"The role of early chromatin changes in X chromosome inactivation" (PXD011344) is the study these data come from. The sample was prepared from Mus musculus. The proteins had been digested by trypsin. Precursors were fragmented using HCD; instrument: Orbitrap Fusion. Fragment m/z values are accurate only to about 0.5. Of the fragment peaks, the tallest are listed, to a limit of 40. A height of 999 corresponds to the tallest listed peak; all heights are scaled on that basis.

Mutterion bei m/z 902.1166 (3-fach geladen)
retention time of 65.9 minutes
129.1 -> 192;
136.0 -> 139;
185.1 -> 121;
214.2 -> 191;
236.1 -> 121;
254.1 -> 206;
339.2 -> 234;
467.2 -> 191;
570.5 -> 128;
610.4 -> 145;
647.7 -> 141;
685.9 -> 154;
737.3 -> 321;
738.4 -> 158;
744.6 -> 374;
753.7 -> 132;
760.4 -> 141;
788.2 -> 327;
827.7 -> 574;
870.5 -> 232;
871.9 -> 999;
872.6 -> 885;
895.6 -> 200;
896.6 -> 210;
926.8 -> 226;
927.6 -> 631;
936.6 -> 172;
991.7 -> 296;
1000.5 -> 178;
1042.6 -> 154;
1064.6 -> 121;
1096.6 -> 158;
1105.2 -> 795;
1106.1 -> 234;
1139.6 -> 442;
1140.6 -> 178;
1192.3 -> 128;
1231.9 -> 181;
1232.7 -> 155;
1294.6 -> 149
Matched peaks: y8 870.5 | y10 1042.6 | y11 1139.6 | y11^2+ 570.5 | y14^2+ 744.6 | y15^2+ 788.2 | y17^2+ 871.9 | y19^2+ 1000.5 | y21^2+ 1105.2 | y21^3+ 737.3 | y23^2+ 1192.3 | y24^3+ 827.7 | y11 13C 1140.6
Likeliest peptide: (-17.03)-QIPSSPLQQPASPNHPGDSPLPTEAR (90%)
Mods: cyclisation to pyroglutamate on the N-terminus
Elemental formula: C117H182N34O40
Precursor mass error: +1.0 ppm
Explained intensity: 45%
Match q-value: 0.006
Protein match: Supervillin (Svil, Q8K4L3)
Protein's organism: Mus musculus
Order not shown by the fragments: Q1-I2, P6-L7, P10-A11, P13-H15, G17-D18, S19-R26